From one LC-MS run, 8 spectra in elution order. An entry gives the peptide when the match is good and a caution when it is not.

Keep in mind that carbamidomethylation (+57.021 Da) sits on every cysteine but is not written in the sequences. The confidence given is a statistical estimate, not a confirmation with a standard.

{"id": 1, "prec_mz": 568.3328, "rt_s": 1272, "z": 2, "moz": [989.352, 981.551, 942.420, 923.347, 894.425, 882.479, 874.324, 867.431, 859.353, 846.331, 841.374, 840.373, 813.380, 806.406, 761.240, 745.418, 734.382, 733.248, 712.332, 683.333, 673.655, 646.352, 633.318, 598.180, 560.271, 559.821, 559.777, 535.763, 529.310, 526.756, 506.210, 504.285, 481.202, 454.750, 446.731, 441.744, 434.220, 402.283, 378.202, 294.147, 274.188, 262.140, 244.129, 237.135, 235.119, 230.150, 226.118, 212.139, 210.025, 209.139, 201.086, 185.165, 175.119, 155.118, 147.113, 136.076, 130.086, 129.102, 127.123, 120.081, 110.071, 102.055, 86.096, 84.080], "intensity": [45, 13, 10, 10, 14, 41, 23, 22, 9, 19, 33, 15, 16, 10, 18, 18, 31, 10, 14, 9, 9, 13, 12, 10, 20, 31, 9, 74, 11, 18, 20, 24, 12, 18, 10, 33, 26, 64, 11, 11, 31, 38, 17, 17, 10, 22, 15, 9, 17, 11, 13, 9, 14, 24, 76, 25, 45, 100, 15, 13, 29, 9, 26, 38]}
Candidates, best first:
1. (+26.02)-KVHVEDVRK (70%)
2. something else (30%)
Peak labels:
- K-NH3 immonium, 84.080
- E immonium, 102.055
- H immonium, 110.071
- a1, 127.123
- y1-H2O, 129.102
- y1-NH3, 130.086
- y1, 147.113
- b1, 155.118
- y3, 402.283
- y7(2+), 441.744
- HVED internal, 481.202
- parent-NH3(2+), 559.821
- y5, 646.352
- b6, 734.382
- y6, 745.418
- y7, 882.479
- y8, 981.551

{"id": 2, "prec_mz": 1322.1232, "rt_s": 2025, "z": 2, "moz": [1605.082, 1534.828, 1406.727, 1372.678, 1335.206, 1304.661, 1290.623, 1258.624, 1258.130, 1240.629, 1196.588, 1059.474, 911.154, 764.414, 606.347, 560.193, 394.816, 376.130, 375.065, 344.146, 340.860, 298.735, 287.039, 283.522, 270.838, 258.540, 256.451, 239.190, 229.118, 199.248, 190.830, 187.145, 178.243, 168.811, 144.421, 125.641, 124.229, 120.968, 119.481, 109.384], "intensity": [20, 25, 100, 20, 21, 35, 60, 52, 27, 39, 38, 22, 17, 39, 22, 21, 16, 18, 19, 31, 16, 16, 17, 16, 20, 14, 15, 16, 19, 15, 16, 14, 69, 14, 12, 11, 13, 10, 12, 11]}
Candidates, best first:
1. DIDMSSVN(+0.98)NMKPIGNNFGTSGTTLK as its M+1 isotope (50%)
2. DIDMSSVNN(+0.98)MKPIGNNFGTSGTTLK as its M+1 isotope (35%)
Protein match: Halomucin (CUB97_11720, A0A2M8M465)
Peak labels (best match):
- b2, 229.118
- b3, 344.146
- y6, 606.347
- y8, 764.414
- y12, 1196.588
- y14, 1406.727
- y15, 1534.828

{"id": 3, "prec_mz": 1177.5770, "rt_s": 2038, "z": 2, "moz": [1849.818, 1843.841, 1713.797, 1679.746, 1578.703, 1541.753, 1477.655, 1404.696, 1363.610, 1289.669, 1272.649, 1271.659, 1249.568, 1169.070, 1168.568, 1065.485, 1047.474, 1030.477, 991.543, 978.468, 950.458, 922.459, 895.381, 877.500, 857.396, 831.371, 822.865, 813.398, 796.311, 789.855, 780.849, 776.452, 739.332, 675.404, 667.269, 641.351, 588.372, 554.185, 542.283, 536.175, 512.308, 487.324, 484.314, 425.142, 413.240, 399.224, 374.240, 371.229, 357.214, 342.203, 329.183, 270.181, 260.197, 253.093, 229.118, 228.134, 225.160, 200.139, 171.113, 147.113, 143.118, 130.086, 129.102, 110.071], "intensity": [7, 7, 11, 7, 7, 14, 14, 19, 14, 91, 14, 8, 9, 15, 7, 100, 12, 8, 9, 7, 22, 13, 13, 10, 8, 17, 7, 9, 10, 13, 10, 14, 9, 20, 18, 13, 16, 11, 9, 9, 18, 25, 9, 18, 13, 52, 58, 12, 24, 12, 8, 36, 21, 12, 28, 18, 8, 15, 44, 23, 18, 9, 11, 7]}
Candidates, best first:
1. AVVELEGDHDPSNNTTSTINIK (99%)
Modified residues: none
Peak labels:
- H immonium, 110.071
- y1-H2O, 129.102
- y1-NH3, 130.086
- a2, 143.118
- y1, 147.113
- b2, 171.113
- IN-CO internal, 200.139
- IN internal, 228.134
- VE internal, 229.118
- DH internal, 253.093
- y2, 260.197
- b3, 270.181
- TIN internal, 329.183
- VEL internal, 342.203
- y3-NH3, 357.214
- a4, 371.229
- y3, 374.240
- b4, 399.224
- GDHD internal, 425.142
- a5, 484.314
- y4, 487.324
- b5, 512.308
- y5, 588.372
- b6, 641.351
- y6, 675.404
- b14(2+), 739.332
- y7, 776.452
- b15-H2O(2+), 780.849
- b15(2+), 789.855
- b8, 813.398
- b16-H2O(2+), 831.371
- y8, 877.500
- a9, 922.459
- b9, 950.458
- y18(2+), 978.468
- y9, 991.543
- b10-H2O, 1047.474
- b10, 1065.485
- parent-H2O(2+), 1168.568
- parent-NH3(2+), 1169.070
- b12, 1249.568
- y12-H2O, 1271.659
- y12-NH3, 1272.649
- y12, 1289.669
- b13, 1363.610
- y13, 1404.696
- b14, 1477.655
- y14, 1541.753
- b15, 1578.703
- b16, 1679.746
- y16, 1713.797
- b18-H2O, 1849.818

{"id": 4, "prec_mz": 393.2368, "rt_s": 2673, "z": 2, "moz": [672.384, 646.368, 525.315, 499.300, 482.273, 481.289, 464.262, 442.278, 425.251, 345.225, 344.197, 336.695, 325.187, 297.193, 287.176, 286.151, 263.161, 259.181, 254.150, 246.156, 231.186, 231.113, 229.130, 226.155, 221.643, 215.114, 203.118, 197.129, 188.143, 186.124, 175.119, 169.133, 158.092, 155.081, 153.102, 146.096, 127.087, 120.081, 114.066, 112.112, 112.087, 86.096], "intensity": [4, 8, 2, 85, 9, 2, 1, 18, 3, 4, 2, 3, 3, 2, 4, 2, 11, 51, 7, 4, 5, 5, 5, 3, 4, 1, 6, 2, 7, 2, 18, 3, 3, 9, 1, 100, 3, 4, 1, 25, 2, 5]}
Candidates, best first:
1. (+26.02)-IFGPVAR (80%)
2. something else (20%)
Peak labels:
- L/I immonium, 86.096
- R-NH3 immonium, 112.087
- a1, 112.112
- F immonium, 120.081
- GP-CO internal, 127.087
- GP internal, 155.081
- y1-NH3, 158.092
- PV-CO internal, 169.133
- y1, 175.119
- PV internal, 197.129
- y4(2+), 221.643
- y2-NH3, 229.130
- y2, 246.156
- GPV internal, 254.150
- a2, 259.181
- b2, 287.176
- GPVA internal, 325.187
- b3, 344.197
- y3, 345.225
- y4-NH3, 425.251
- y4, 442.278
- y5-NH3, 482.273
- y5, 499.300
- y6, 646.368

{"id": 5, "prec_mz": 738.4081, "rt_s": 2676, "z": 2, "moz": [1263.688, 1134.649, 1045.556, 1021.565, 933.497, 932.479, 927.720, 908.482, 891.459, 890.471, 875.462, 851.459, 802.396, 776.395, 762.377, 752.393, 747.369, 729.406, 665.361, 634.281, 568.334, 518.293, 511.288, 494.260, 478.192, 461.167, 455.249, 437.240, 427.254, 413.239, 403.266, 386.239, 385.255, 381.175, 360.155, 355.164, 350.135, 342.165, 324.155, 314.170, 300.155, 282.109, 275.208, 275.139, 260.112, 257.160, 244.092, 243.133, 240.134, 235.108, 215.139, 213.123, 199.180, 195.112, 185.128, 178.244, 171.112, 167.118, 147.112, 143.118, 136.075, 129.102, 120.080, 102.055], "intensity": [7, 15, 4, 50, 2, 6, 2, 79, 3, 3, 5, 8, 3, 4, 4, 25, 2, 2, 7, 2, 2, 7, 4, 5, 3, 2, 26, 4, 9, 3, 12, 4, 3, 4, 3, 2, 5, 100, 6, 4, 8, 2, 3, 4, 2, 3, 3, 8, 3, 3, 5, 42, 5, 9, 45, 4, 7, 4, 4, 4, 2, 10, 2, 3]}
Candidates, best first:
1. (+42.01)-GLEIIGVSFDQKK (80%)
2. something else (20%)
Peak labels:
- E immonium, 102.055
- F immonium, 120.080
- y1-H2O, 129.102
- IG-CO internal, 143.118
- y1, 147.112
- IG internal, 171.112
- a2, 185.128
- b2-H2O, 195.112
- b2, 213.123
- LE-CO internal, 215.139
- SF internal, 235.108
- LE internal, 243.133
- DQ internal, 244.092
- QK internal, 257.160
- y2, 275.208
- a3, 314.170
- b3-H2O, 324.155
- b3, 342.165
- SFD internal, 350.135
- y3-H2O, 385.255
- y3-NH3, 386.239
- y3, 403.266
- EIIG internal, 413.239
- a4, 427.254
- b4-H2O, 437.240
- b4, 455.249
- SFDQ internal, 478.192
- y9(2+), 511.288
- y4, 518.293
- b5, 568.334
- y5, 665.361
- parent-H2O(2+), 729.406
- y6, 752.393
- y7, 851.459
- y8-H2O, 890.471
- y8-NH3, 891.459
- y8, 908.482
- y9, 1021.565
- y10, 1134.649
- y11, 1263.688

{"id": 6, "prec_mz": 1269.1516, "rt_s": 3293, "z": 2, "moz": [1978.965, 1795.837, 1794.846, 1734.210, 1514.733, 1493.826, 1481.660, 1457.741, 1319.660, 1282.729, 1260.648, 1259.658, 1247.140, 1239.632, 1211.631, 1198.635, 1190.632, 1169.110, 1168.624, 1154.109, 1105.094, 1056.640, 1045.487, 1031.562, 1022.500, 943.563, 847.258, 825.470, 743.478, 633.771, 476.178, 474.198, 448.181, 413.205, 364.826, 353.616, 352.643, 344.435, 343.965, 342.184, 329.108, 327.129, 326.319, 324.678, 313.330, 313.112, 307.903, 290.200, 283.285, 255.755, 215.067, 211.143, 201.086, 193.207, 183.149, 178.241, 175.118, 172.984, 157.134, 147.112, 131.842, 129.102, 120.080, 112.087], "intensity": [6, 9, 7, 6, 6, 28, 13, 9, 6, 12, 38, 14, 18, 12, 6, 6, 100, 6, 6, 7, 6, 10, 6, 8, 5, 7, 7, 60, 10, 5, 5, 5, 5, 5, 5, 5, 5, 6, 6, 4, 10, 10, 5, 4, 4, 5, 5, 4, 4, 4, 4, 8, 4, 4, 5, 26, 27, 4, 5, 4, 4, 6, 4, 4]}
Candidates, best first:
1. (+42.01)-DGNFPTVDRPNPEIAEALTLGLR (75%)
2. something else (25%)
Peak labels:
- R-NH3 immonium, 112.087
- F immonium, 120.080
- y1, 175.118
- AE internal, 201.086
- b2, 215.067
- b3, 329.108
- PTVD internal, 413.205
- a4, 448.181
- b4, 476.178
- y7, 743.478
- y15(2+), 825.470
- y9, 943.563
- y19(2+), 1031.562
- y10, 1056.640
- y20(2+), 1105.094
- y22(2+), 1190.632
- parent-NH3(2+), 1260.648
- y12, 1282.729
- b13, 1481.660
- y14, 1493.826
- b16, 1794.846
- b16 M+1, 1795.837
- b18, 1978.965

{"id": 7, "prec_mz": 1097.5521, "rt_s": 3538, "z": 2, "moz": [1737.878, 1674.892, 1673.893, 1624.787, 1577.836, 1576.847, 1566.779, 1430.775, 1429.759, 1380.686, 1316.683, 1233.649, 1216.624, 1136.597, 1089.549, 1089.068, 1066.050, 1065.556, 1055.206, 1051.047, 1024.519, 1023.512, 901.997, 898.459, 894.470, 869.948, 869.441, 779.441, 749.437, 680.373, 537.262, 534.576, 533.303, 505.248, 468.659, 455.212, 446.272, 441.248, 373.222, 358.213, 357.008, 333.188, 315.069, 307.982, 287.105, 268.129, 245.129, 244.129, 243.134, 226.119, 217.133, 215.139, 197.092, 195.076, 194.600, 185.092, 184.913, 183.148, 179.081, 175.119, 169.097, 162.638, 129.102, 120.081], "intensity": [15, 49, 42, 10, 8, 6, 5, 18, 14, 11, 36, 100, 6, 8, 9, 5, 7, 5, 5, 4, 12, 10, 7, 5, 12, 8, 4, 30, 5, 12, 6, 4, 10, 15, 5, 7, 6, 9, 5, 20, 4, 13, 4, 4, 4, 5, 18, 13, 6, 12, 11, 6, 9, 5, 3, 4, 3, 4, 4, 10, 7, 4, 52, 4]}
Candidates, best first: unassigned

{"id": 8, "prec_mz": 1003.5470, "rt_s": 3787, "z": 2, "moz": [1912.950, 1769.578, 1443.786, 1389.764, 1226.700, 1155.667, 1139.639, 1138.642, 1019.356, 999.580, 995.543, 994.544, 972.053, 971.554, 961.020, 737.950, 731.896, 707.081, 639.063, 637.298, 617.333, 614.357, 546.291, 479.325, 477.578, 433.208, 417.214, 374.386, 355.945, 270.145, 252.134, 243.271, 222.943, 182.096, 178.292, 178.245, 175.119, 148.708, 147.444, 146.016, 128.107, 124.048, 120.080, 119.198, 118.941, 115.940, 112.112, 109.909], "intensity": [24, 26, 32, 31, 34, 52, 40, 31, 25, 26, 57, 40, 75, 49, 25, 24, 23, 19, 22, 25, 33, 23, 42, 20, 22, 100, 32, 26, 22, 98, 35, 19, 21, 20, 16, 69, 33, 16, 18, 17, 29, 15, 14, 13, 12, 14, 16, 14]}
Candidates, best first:
1. (+42.01)-INYLAYAPEIAAVMLRR (40%)
2. something else (60%)
Peak labels:
- a1, 128.107
- y1, 175.119
- b2-H2O, 252.134
- b2, 270.145
- b3, 433.208
- b4, 546.291
- b5, 617.333
- parent-H2O(2+), 994.544
- y10-NH3, 1138.642
- y10-NH3 M+1, 1139.639
- y10, 1155.667
- y11, 1226.700
- y12, 1389.764
- y13-NH3, 1443.786

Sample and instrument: Source organism: Prevotella intermedia ATCC 25611 = DSM 20706. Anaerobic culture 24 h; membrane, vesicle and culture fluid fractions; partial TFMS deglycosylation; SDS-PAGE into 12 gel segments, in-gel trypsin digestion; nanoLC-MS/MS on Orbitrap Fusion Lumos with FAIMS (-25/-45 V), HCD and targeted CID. Experimental condition: strain: ATCC 25611; medium: brain-heart infusion and tryptic soy broth with hemin, vitamin K and cysteine; time: 24 h growth. Cleaved with trypsin. Mass spectrometer used: Orbitrap Fusion Lumos.